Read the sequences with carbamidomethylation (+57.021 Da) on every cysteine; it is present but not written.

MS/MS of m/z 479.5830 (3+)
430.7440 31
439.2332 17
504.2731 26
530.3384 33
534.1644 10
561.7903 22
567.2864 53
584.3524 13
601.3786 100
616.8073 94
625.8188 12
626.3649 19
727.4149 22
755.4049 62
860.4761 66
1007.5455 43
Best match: SVQDFCVANLKR
Conf.: secure
Alternative assignments: none found
Modifications: only the fixed ones; Calculated monoisotopic mass: 1435.7242 Da; Matched intensity: 71%; Cleavages seen: 6 of 11; Observed mass: 1435.727 Da; Residues the ladder does not order: S1-V2, C6-V7, N9-R12
Fragment assignments: 601.38 -> y5; 616.81 -> y10-H2O^2; 860.48 -> y7; 1007.55 -> y8; 530.34 -> y4; 430.74 -> y7^2; 504.27 -> y8^2; 561.79 -> y9^2; 584.35 -> y5-NH3; 625.82 -> y10^2

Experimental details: The sample is from Arabidopsis thaliana. Sample details: material: rosette leaf, StrepTactin affinity eluate. Peptides were generated by digestion with trypsin. The spectra were recorded on Q Exactive.